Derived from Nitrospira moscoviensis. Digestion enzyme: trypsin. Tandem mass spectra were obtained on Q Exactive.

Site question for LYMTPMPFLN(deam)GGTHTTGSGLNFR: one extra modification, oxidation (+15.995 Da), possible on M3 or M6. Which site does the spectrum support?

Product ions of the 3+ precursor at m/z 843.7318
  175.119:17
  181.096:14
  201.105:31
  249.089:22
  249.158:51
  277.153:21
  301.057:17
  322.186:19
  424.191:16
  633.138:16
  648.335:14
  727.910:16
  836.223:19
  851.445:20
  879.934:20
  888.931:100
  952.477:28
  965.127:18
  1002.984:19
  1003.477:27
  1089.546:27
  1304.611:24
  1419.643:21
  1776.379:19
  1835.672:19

The modified residue is M3: LYM(ox)TPMPFLN(deam)GGTHTTGSGLNFR. Putting the modification on M3 matches b3 at 424.191 and y19++ at 1002.984; putting it on M6 does not.

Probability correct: 95%
Peak annotations: 888.93 = y17++, 249.16 = a2, 952.48 = y9, 1089.55 = y10, 1003.48 = y19++ iso1, 1304.61 = y13, 249.09 = internal M(ox)T, 277.15 = b2, 1419.64 = y14, 851.45 = y8, 879.93 = y17-H2O++, 322.19 = y2, 1002.98 = y19++, 175.12 = y1, 424.19 = b3